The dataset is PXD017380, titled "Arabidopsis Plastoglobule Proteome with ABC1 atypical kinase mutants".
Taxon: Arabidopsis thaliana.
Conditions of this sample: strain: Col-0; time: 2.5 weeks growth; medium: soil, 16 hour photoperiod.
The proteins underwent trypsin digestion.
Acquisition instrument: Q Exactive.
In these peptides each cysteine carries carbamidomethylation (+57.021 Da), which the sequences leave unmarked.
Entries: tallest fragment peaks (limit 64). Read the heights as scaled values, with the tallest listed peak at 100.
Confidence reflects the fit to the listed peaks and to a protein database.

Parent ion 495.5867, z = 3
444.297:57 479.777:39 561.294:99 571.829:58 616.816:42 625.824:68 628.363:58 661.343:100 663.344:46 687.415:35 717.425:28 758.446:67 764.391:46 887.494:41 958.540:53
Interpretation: YAEYAEAKDLGVR, probability 0.99
Molecular formula: C66H101N17O22 | Calculated mass: 1483.7307 Da | Explained intensity: 72% | Neutral mass: 1483.738 Da | Order not fixed by the main ion series: K8-D9, L10-R13
Ions assigned: 444.297 y4, 687.415 y6, 758.446 y7, 887.494 y8, 958.540 y9, 479.777 y9++, 561.294 y10++, 625.824 y11++, 661.343 y12++, 616.816 y11-H2O++